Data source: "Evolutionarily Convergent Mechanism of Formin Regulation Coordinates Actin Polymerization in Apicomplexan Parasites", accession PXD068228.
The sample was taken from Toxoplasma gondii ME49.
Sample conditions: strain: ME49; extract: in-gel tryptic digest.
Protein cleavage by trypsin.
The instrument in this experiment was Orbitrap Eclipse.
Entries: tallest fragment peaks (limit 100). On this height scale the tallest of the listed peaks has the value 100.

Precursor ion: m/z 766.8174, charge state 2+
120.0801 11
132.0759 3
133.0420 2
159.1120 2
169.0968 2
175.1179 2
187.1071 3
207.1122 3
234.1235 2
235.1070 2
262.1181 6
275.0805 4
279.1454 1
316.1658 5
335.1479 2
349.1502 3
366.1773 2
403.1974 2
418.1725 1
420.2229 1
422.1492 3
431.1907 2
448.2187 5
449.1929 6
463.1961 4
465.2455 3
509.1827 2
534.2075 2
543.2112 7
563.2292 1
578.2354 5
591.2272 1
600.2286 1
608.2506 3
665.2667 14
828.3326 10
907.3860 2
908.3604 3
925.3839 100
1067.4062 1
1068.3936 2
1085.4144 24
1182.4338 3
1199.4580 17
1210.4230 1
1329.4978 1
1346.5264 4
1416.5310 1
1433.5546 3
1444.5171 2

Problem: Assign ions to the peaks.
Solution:
120.0801	imm F
133.0420	imm C(cam)
159.1120	a(2)
169.0968	b(2)-H2O
175.1179	y(1)
187.1071	b(2)
207.1122	SF-CO internal
234.1235	FN-CO internal
235.1070	SF internal
262.1181	FN internal
275.0805	NC[Carbamidomethyl] internal
316.1658	b(3)-H2O
335.1479	y(2)
349.1502	SFN internal
420.2229	a(4)
422.1492	FNC[Carbamidomethyl] internal
431.1907	b(4)-NH3
448.2187	b(4)
449.1929	y(3)
463.1961	y(7)++
509.1827	SFNC[Carbamidomethyl] internal
534.2075	y(8)-H2O++
543.2112	y(8)++
578.2354	y(4)
591.2272	b(5)-NH3
600.2286	y(9)++
608.2506	b(5)
665.2667	y(5)
828.3326	y(6)
908.3604	y(7)-NH3
925.3839	y(7)
1067.4062	b(9)-NH3
1068.3936	y(8)-NH3
1085.4144	y(8)
1182.4338	y(9)-NH3
1199.4580	y(9)
1329.4978	y(10)-NH3
1346.5264	y(10)
1416.5310	y(11)-NH3
1433.5546	y(11)

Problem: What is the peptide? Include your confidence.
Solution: VSFNC[Carbamidomethyl]PYSENC[Carbamidomethyl]R (confident)

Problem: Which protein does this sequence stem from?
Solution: Uncharacterized protein (TGME49_214575, A0A125YQL5), residues 62 to 73.

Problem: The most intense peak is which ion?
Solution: m/z 925.3839 is assigned as y(7), that is, the last 7 residues (PYSENCR), charge 1+.

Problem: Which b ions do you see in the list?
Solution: b2, b4 and b5.

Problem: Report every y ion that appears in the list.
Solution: y1, y2, y3, y4, y5, y6, y7, y8, y9, y10 and y11.